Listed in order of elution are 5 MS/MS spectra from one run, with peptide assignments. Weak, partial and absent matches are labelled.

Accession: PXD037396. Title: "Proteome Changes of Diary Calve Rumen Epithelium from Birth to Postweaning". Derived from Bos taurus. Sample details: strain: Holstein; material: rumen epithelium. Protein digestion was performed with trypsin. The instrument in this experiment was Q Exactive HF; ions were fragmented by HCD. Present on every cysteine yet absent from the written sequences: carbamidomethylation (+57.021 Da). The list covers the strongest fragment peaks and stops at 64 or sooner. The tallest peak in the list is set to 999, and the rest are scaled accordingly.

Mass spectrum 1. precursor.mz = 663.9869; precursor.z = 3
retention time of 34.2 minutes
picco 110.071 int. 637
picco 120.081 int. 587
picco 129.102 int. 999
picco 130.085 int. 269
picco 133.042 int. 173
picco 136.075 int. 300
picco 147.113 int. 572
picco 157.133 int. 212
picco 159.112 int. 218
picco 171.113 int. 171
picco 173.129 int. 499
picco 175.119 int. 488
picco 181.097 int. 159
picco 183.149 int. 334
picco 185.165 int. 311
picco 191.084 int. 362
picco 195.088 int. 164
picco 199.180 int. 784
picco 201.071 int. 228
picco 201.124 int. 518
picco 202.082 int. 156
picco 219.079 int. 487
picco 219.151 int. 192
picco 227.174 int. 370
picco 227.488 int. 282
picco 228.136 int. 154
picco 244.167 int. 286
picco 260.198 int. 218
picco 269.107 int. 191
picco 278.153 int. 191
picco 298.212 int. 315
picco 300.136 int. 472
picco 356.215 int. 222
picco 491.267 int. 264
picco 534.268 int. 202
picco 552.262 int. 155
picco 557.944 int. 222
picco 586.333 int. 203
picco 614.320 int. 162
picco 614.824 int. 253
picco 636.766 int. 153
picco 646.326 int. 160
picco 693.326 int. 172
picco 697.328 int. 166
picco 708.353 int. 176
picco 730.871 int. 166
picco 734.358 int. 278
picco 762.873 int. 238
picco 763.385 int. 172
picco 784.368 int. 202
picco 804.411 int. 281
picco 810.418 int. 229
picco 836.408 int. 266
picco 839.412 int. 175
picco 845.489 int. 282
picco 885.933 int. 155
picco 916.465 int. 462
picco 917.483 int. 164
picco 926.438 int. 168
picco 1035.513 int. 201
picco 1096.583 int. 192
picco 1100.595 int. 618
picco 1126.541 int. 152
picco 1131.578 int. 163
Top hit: MSVFGHSM[+15.9949]GGHGALICALK with an M+1 precursor, good; alternatively MSVFGH[+15.9949]SMGGHGALICALK with an M+1 precursor, speculative
These differ only in where the modification sits.
Peak annotations, assuming the first:
picco 110.071 int. 637 (immonium H)
picco 120.081 int. 587 (immonium F)
picco 129.102 int. 999 (y1-H2O)
picco 130.085 int. 269 (y1-NH3)
picco 133.042 int. 173 (immonium C(cam))
picco 136.075 int. 300 (?)
picco 147.113 int. 572 (y1)
picco 157.133 int. 212 (?)
picco 159.112 int. 218 (?)
picco 171.113 int. 171 (?)
picco 173.129 int. 499 (?)
picco 175.119 int. 488 (?)
picco 181.097 int. 159 (?)
picco 183.149 int. 334 (?)
picco 185.165 int. 311 (?)
picco 191.084 int. 362 (a2)
picco 195.088 int. 164 (?)
picco 199.180 int. 784 (?)
picco 201.071 int. 228 (b2-H2O)
picco 201.124 int. 518 (?)
picco 202.082 int. 156 (?)
picco 219.079 int. 487 (b2)
picco 219.151 int. 192 (?)
picco 227.174 int. 370 (?)
picco 227.488 int. 282 (?)
picco 228.136 int. 154 (?)
picco 244.167 int. 286 (?)
picco 260.198 int. 218 (y2)
picco 269.107 int. 191 (?)
picco 278.153 int. 191 (?)
picco 298.212 int. 315 (int(ALI))
picco 300.136 int. 472 (b3-H2O)
picco 356.215 int. 222 (?)
picco 491.267 int. 264 (y4)
picco 534.268 int. 202 (?)
picco 552.262 int. 155 (?)
picco 557.944 int. 222 (y16+++)
picco 586.333 int. 203 (?)
picco 614.320 int. 162 (?)
picco 614.824 int. 253 (?)
picco 636.766 int. 153 (b13++)
picco 646.326 int. 160 (?)
picco 693.326 int. 172 (?)
picco 697.328 int. 166 (?)
picco 708.353 int. 176 (?)
picco 730.871 int. 166 (y15-CH4SO++)
picco 734.358 int. 278 (y14++)
picco 762.873 int. 238 (y15++)
picco 763.385 int. 172 (?)
picco 784.368 int. 202 (?)
picco 804.411 int. 281 (y16-CH4SO++)
picco 810.418 int. 229 (?)
picco 836.408 int. 266 (y16++)
picco 839.412 int. 175 (?)
picco 845.489 int. 282 (y8)
picco 885.933 int. 155 (y17++)
picco 916.465 int. 462 (?)
picco 917.483 int. 164 (?)
picco 926.438 int. 168 (?)
picco 1035.513 int. 201 (?)
picco 1096.583 int. 192 (y11)
picco 1100.595 int. 618 (?)
picco 1126.541 int. 152 (?)
picco 1131.578 int. 163 (?)

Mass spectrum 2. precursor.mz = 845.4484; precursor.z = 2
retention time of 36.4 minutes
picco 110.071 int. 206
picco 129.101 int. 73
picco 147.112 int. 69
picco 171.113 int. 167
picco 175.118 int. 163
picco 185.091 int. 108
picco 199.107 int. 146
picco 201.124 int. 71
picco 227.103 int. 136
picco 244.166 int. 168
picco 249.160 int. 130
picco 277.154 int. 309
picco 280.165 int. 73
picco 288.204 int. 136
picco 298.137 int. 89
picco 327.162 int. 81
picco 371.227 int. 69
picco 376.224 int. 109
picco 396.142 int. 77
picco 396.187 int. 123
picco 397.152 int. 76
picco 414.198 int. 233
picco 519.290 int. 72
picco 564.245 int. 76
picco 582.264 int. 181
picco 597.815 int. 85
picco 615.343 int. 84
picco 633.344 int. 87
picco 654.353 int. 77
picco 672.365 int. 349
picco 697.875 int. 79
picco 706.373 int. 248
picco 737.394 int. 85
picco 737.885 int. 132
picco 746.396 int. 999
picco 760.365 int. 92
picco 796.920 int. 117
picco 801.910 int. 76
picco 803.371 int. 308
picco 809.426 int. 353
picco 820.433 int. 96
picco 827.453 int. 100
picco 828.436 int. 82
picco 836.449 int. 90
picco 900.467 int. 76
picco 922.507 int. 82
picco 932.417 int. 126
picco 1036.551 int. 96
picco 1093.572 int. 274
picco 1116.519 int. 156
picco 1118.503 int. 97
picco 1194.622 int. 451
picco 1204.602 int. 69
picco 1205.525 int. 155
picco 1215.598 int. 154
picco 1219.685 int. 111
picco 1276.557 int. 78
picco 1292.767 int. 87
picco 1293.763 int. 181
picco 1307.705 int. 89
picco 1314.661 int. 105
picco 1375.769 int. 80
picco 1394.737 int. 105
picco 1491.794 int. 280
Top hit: PTPSITGNLHGPTELR, firm
Peak annotations:
picco 110.071 int. 206 (immonium H)
picco 129.101 int. 73 (?)
picco 147.112 int. 69 (?)
picco 171.113 int. 167 (a2)
picco 175.118 int. 163 (y1)
picco 185.091 int. 108 (int(PS))
picco 199.107 int. 146 (b2)
picco 201.124 int. 71 (int(SI))
picco 227.103 int. 136 (?)
picco 244.166 int. 168 (?)
picco 249.160 int. 130 (?)
picco 277.154 int. 309 (?)
picco 280.165 int. 73 (?)
picco 288.204 int. 136 (y2)
picco 298.137 int. 89 (?)
picco 327.162 int. 81 (?)
picco 371.227 int. 69 (?)
picco 376.224 int. 109 (?)
picco 396.142 int. 77 (?)
picco 396.187 int. 123 (?)
picco 397.152 int. 76 (?)
picco 414.198 int. 233 (?)
picco 519.290 int. 72 (?)
picco 564.245 int. 76 (?)
picco 582.264 int. 181 (?)
picco 597.815 int. 85 (y11++)
picco 615.343 int. 84 (y5)
picco 633.344 int. 87 (?)
picco 654.353 int. 77 (b7)
picco 672.365 int. 349 (y6)
picco 697.875 int. 79 (y13++)
picco 706.373 int. 248 (?)
picco 737.394 int. 85 (y14-H2O++)
picco 737.885 int. 132 (y14-NH3++)
picco 746.396 int. 999 (y14++)
picco 760.365 int. 92 (?)
picco 796.920 int. 117 (y15++)
picco 801.910 int. 76 (?)
picco 803.371 int. 308 (?)
picco 809.426 int. 353 (y7)
picco 820.433 int. 96 (?)
picco 827.453 int. 100 (?)
picco 828.436 int. 82 (?)
picco 836.449 int. 90 (precursor-H2O++)
picco 900.467 int. 76 (?)
picco 922.507 int. 82 (y8)
picco 932.417 int. 126 (?)
picco 1036.551 int. 96 (y9)
picco 1093.572 int. 274 (y10)
picco 1116.519 int. 156 (?)
picco 1118.503 int. 97 (?)
picco 1194.622 int. 451 (y11)
picco 1204.602 int. 69 (?)
picco 1205.525 int. 155 (?)
picco 1215.598 int. 154 (?)
picco 1219.685 int. 111 (?)
picco 1276.557 int. 78 (?)
picco 1292.767 int. 87 (?)
picco 1293.763 int. 181 (?)
picco 1307.705 int. 89 (y12)
picco 1314.661 int. 105 (?)
picco 1375.769 int. 80 (?)
picco 1394.737 int. 105 (y13)
picco 1491.794 int. 280 (y14)

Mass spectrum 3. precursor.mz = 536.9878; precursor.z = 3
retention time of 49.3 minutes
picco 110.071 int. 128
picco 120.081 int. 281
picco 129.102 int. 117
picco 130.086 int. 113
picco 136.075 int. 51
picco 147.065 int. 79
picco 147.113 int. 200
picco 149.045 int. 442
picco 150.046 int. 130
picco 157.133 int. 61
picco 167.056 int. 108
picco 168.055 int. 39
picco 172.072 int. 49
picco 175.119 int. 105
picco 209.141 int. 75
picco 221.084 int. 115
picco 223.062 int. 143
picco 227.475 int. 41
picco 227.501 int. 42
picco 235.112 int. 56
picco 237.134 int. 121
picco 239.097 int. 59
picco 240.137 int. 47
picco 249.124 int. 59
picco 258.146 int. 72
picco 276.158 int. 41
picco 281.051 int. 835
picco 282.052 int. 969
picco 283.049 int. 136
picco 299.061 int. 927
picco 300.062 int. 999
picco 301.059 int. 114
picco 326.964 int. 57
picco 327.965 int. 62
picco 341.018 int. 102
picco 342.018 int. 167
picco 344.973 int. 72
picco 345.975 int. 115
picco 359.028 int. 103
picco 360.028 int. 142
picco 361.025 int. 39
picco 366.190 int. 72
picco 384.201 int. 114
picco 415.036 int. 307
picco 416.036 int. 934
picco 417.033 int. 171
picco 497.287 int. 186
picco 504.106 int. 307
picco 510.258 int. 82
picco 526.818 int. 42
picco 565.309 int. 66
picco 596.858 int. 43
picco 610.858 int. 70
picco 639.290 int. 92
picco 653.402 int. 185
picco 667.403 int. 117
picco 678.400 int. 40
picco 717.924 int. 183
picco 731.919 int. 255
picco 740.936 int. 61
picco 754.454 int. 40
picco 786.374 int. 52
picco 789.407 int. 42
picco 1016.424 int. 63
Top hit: TSLRPELVRPALEK, fair
Peak annotations:
picco 110.071 int. 128 (?)
picco 120.081 int. 281 (?)
picco 129.102 int. 117 (y1-H2O)
picco 130.086 int. 113 (y1-NH3)
picco 136.075 int. 51 (?)
picco 147.065 int. 79 (?)
picco 147.113 int. 200 (y1)
picco 149.045 int. 442 (?)
picco 150.046 int. 130 (?)
picco 157.133 int. 61 (?)
picco 167.056 int. 108 (?)
picco 168.055 int. 39 (?)
picco 172.072 int. 49 (?)
picco 175.119 int. 105 (?)
picco 209.141 int. 75 (?)
picco 221.084 int. 115 (?)
picco 223.062 int. 143 (?)
picco 227.475 int. 41 (?)
picco 227.501 int. 42 (?)
picco 235.112 int. 56 (?)
picco 237.134 int. 121 (?)
picco 239.097 int. 59 (?)
picco 240.137 int. 47 (?)
picco 249.124 int. 59 (?)
picco 258.146 int. 72 (y2-H2O)
picco 276.158 int. 41 (y2)
picco 281.051 int. 835 (?)
picco 282.052 int. 969 (?)
picco 283.049 int. 136 (?)
picco 299.061 int. 927 (?)
picco 300.062 int. 999 (?)
picco 301.059 int. 114 (?)
picco 326.964 int. 57 (?)
picco 327.965 int. 62 (?)
picco 341.018 int. 102 (?)
picco 342.018 int. 167 (?)
picco 344.973 int. 72 (?)
picco 345.975 int. 115 (?)
picco 359.028 int. 103 (?)
picco 360.028 int. 142 (?)
picco 361.025 int. 39 (?)
picco 366.190 int. 72 (?)
picco 384.201 int. 114 (?)
picco 415.036 int. 307 (?)
picco 416.036 int. 934 (?)
picco 417.033 int. 171 (?)
picco 497.287 int. 186 (?)
picco 504.106 int. 307 (?)
picco 510.258 int. 82 (?)
picco 526.818 int. 42 (b9++)
picco 565.309 int. 66 (?)
picco 596.858 int. 43 (?)
picco 610.858 int. 70 (b11++)
picco 639.290 int. 92 (?)
picco 653.402 int. 185 (?)
picco 667.403 int. 117 (b12++)
picco 678.400 int. 40 (?)
picco 717.924 int. 183 (?)
picco 731.919 int. 255 (b13++)
picco 740.936 int. 61 (?)
picco 754.454 int. 40 (y13++)
picco 786.374 int. 52 (?)
picco 789.407 int. 42 (?)
picco 1016.424 int. 63 (?)

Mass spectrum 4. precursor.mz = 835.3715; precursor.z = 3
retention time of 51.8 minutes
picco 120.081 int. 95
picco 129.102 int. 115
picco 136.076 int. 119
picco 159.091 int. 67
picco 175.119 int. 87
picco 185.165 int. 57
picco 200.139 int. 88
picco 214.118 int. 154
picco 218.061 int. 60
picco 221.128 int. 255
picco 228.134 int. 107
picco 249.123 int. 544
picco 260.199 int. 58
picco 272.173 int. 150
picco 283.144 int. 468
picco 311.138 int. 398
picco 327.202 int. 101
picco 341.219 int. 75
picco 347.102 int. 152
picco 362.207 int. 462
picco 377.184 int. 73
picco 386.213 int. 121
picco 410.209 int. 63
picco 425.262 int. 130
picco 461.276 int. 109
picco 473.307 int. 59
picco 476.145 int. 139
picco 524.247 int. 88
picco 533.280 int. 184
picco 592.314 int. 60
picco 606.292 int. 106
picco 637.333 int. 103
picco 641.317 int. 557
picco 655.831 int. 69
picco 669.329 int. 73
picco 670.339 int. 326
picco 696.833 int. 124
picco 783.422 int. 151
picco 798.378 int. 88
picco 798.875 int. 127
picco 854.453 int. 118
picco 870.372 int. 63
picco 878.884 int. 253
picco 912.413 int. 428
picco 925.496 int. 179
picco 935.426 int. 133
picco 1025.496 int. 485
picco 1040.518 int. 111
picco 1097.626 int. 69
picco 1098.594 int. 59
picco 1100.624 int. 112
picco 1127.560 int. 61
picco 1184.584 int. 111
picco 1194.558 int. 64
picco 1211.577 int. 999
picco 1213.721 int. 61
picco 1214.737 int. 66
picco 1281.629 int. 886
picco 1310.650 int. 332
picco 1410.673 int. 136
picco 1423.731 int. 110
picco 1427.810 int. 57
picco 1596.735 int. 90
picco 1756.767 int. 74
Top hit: not identified

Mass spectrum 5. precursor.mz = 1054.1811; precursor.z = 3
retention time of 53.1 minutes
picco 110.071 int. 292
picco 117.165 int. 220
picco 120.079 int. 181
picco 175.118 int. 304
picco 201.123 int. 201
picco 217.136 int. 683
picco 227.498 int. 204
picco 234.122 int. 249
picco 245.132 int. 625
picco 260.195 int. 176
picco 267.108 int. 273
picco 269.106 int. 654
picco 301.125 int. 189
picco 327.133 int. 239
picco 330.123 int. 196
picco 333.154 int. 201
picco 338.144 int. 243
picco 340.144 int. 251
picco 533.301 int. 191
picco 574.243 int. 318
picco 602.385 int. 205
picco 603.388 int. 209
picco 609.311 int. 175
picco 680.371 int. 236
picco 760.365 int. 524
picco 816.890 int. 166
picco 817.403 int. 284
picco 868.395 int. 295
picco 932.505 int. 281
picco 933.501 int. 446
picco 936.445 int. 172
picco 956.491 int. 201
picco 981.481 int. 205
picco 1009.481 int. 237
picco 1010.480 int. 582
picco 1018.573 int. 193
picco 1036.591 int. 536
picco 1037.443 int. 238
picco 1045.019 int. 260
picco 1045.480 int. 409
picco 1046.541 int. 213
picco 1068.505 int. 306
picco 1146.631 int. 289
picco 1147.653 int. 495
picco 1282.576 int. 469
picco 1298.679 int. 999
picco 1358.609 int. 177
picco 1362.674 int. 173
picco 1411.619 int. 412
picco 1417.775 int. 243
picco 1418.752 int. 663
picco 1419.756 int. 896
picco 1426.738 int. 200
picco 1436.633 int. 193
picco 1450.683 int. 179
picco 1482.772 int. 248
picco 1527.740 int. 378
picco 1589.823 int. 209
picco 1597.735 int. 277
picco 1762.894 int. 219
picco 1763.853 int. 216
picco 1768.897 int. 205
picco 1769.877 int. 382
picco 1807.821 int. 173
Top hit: MHAAYVRPGGVHQDLPLGLMDDIYEFSK with an M+1 precursor, speculative
Peak annotations:
picco 110.071 int. 292 (immonium H)
picco 117.165 int. 220 (?)
picco 120.079 int. 181 (immonium F)
picco 175.118 int. 304 (?)
picco 201.123 int. 201 (?)
picco 217.136 int. 683 (?)
picco 227.498 int. 204 (?)
picco 234.122 int. 249 (?)
picco 245.132 int. 625 (?)
picco 260.195 int. 176 (?)
picco 267.108 int. 273 (?)
picco 269.106 int. 654 (b2)
picco 301.125 int. 189 (?)
picco 327.133 int. 239 (?)
picco 330.123 int. 196 (?)
picco 333.154 int. 201 (?)
picco 338.144 int. 243 (?)
picco 340.144 int. 251 (b3)
picco 533.301 int. 191 (?)
picco 574.243 int. 318 (b5)
picco 602.385 int. 205 (?)
picco 603.388 int. 209 (?)
picco 609.311 int. 175 (?)
picco 680.371 int. 236 (?)
picco 760.365 int. 524 (b14++)
picco 816.890 int. 166 (?)
picco 817.403 int. 284 (?)
picco 868.395 int. 295 (?)
picco 932.505 int. 281 (?)
picco 933.501 int. 446 (?)
picco 936.445 int. 172 (?)
picco 956.491 int. 201 (?)
picco 981.481 int. 205 (?)
picco 1009.481 int. 237 (?)
picco 1010.480 int. 582 (?)
picco 1018.573 int. 193 (?)
picco 1036.591 int. 536 (?)
picco 1037.443 int. 238 (?)
picco 1045.019 int. 260 (?)
picco 1045.480 int. 409 (?)
picco 1046.541 int. 213 (?)
picco 1068.505 int. 306 (?)
picco 1146.631 int. 289 (?)
picco 1147.653 int. 495 (?)
picco 1282.576 int. 469 (?)
picco 1298.679 int. 999 (?)
picco 1358.609 int. 177 (?)
picco 1362.674 int. 173 (?)
picco 1411.619 int. 412 (?)
picco 1417.775 int. 243 (?)
picco 1418.752 int. 663 (?)
picco 1419.756 int. 896 (?)
picco 1426.738 int. 200 (?)
picco 1436.633 int. 193 (?)
picco 1450.683 int. 179 (?)
picco 1482.772 int. 248 (?)
picco 1527.740 int. 378 (y13)
picco 1589.823 int. 209 (?)
picco 1597.735 int. 277 (?)
picco 1762.894 int. 219 (?)
picco 1763.853 int. 216 (?)
picco 1768.897 int. 205 (?)
picco 1769.877 int. 382 (?)
picco 1807.821 int. 173 (?)